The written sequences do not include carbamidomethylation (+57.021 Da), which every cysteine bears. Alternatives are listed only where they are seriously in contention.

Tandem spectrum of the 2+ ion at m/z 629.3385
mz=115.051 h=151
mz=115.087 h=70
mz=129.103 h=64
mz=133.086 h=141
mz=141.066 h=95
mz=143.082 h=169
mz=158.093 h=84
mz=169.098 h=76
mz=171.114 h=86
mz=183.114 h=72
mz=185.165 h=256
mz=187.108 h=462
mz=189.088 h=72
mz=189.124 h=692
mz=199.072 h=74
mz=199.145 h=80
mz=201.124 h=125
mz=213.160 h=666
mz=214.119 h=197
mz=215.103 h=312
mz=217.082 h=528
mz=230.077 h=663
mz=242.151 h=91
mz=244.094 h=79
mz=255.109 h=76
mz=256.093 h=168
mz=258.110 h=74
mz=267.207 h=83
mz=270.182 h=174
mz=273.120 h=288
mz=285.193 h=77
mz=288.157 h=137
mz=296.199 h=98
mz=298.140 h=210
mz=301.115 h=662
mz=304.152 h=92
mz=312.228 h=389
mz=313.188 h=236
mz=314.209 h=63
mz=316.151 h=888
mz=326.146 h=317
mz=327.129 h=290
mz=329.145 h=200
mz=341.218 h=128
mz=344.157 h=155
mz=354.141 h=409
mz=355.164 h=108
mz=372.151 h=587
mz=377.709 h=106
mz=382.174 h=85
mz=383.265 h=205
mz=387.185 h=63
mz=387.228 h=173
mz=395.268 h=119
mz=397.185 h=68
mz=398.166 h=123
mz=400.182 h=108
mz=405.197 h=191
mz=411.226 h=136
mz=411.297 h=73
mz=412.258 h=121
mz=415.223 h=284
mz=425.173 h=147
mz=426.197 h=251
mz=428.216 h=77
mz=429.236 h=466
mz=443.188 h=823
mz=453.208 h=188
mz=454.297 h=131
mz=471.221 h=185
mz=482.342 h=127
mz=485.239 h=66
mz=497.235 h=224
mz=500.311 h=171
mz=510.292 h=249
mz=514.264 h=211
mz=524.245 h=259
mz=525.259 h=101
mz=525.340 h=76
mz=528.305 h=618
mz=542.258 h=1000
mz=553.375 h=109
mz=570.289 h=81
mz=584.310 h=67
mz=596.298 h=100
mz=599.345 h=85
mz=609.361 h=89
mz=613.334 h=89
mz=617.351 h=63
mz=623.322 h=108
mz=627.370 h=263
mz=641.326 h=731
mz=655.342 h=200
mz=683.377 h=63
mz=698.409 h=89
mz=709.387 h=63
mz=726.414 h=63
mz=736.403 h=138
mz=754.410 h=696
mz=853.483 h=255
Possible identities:
  GGDAAAVVLVTDVA - 99%
Mods: none | Formula: C54H92N14O20 | Explained intensity: 56% | Bonds covered: 11 of 13 | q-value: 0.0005 | Source protein: Anamorsin homolog (Mp_5g14280, A0AAF6BI97) | Residues: 2-15 | Taxon: Marchantia polymorpha | Peptide ends: one end was not made by the enzyme
Labelled peaks: 189.124 y2 +VA | 304.152 y3 +D | 405.197 y4 +T | 617.351 y6 +LV | 115.051 b2 +GG | 230.077 b3 +D | 301.115 b4 +A | 372.151 b5 +A | 443.188 b6 +A | 542.258 b7 +V | 641.326 b8 +V | 754.410 b9 +L | 853.483 b10 +V | 171.114 y2-H2O | 387.185 y4-H2O | 599.345 y6-H2O | 698.409 y7-H2O | 354.141 b5-H2O | 524.245 b7-H2O | 736.403 b9-H2O | 273.120 a4 | 344.157 a5 | 514.264 a7 | 613.334 a8 | 726.414 a9 | 214.119 int AAA | 242.151 int AAV | 244.094 int GDA | 258.110 int DAA | 270.182 int AVV | 296.199 int LVT-H2O | 298.140 int VTD-H2O | 312.228 int VVL | 313.188 int AAAV | 314.209 int LVT | 316.151 int VTD | 329.145 int DAAA | 341.218 int AAVV | 383.265 int AVVL | 411.297 int VVLV | 429.236 int LVTD

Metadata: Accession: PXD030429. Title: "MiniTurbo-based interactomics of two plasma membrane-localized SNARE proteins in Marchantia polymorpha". organism=Marchantia polymorpha. Streptavidin or Myc-Trap pulldown, on-bead trypsin digestion, stage-tip desalting; nanoLC C18 (EASY-nLC) coupled to Q Exactive (Plus), DDA Top10/Top15 HCD. Digest: trypsin. The peptide ions were fragmented by HCD; the mass spectrometer was Q Exactive.